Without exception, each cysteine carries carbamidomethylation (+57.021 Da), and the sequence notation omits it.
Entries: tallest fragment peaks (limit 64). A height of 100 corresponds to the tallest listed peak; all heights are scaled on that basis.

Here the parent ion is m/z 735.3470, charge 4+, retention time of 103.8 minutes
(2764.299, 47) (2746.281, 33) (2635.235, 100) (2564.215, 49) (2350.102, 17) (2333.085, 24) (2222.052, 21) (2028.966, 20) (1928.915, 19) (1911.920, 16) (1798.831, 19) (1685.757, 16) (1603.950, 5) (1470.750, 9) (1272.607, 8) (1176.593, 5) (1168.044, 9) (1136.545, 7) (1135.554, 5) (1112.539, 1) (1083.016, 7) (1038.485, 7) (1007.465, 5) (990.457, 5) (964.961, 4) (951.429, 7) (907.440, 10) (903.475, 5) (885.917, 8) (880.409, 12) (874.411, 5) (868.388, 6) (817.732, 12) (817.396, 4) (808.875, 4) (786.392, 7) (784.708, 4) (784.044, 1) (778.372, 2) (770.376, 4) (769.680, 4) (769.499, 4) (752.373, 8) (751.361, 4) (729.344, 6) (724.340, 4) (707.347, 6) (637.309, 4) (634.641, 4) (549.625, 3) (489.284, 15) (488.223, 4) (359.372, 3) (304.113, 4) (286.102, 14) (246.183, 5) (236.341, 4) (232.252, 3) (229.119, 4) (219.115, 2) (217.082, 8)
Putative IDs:
1. SSEADVQGHVDGWINAHQQQFDGWVK [secure, 99%]
Molecular formula: C129H184N38O42
Calculated monoisotopic mass: 2937.3430 Da
Mass error: +5.4 ppm
Explained intensity: 62%
Backbone bonds with an ion: 14 of 25
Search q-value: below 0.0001
Precursor neutral mass: 2937.359 Da
Assigned peaks: {"246.183": "y2", "489.284": "y4", "1135.554": "y9", "1272.607": "y10", "729.344": "y12²⁺", "907.440": "y15²⁺", "1928.915": "y16", "964.961": "y16²⁺", "1083.016": "y18²⁺", "2222.052": "y19", "2350.102": "y20", "784.044": "y20³⁺", "2564.215": "y22", "2635.235": "y23", "2764.299": "y24", "304.113": "b3", "1168.044": "b21²⁺", "990.457": "y8-NH3", "2333.085": "y20-NH3", "2746.281": "y24-H2O", "286.102": "b3-H2O", "217.082": "internal SE"}

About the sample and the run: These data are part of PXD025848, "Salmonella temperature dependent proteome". The sample material stems from Salmonella enterica subsp. enterica serovar Typhimurium str. 14028S. Experimental condition: strain: 14028s (NCTC 12023); genotype: wild type; material: whole cell lysate; treatment: growth temperature 20 °C; medium: LB medium. The peptides come from proteins digested with trypsin. MS instrument: Q Exactive.